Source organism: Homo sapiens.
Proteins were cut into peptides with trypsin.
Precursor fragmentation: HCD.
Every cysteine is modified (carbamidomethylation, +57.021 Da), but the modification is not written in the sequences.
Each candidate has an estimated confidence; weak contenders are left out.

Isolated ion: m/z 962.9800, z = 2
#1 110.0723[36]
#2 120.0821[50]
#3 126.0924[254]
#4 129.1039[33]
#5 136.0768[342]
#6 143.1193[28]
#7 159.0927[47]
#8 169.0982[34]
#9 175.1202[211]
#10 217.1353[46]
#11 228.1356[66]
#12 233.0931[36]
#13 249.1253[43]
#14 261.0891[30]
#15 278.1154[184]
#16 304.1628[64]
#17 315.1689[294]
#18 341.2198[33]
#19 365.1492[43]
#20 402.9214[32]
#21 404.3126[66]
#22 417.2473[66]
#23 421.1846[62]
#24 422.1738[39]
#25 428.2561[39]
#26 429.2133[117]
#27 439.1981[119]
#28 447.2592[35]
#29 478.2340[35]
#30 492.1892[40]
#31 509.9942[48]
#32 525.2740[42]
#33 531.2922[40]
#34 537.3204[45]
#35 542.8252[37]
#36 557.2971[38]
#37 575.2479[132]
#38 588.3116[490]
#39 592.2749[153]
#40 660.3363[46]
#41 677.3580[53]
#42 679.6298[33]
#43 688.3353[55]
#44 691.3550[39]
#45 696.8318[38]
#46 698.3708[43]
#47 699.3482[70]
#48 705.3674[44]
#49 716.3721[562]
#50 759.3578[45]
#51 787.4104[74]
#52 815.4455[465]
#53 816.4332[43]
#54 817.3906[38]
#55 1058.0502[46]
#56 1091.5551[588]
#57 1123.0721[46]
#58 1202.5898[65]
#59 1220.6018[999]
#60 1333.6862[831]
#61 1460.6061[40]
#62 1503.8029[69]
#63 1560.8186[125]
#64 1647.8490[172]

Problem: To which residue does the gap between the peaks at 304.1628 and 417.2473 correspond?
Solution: Gap 113.0845: leucine or isoleucine (L/I), residue mass 113.0841.

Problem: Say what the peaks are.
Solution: y1+ = 175.1202 | y2+ = 304.1628 | y3+ = 417.2473 | y4+ = 531.2922 | y5+ = 588.3116 | y6+ = 716.3721 | y7+ = 815.4455 | y9+ = 1091.5551 | y10+ = 1220.6018 | y11+ = 1333.6862 | y12+ = 1503.8029 | y13+ = 1560.8186 | y14+ = 1647.8490 | b2+ = 278.1154 | b3+ = 365.1492 | b4+ = 422.1738 | b5+ = 592.2749 | b6+ = 705.3674 | y6-H2O+ = 698.3708 | y6-NH3+ = 699.3482 | y10-H2O+ = 1202.5898 | b2-NH3+ = 261.0891 | b5-NH3+ = 575.2479 | b6-NH3+ = 688.3353 | b7-NH3+ = 817.3906 | internal-GK[+42.0106] = 228.1356 | internal-SGK[+42.0106] = 315.1689 | internal-GK[+42.0106]L = 341.2198 | internal-SGK[+42.0106]L = 428.2561 | internal-NSGK[+42.0106] = 429.2133 | F immonium = 120.0821 | K(ac)-NH3 immonium = 126.0924 | Y immonium = 136.0768 | K(ac) immonium = 143.1193

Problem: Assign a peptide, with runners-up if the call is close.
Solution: YNSGK[+42.0106]LEEFVQGNLER, 99%

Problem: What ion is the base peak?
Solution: The ion at m/z 1220.6018 is y10+, corresponding to the last 10 residues (EEFVQGNLER), charge 1+.

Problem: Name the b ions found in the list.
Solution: b2, b3, b4, b5 and b6.

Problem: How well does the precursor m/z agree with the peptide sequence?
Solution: Error in ppm: +6.6 (calculated m/z 962.9736).

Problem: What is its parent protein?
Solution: Coagulation factor IX (F9, P00740), residues 47 to 62.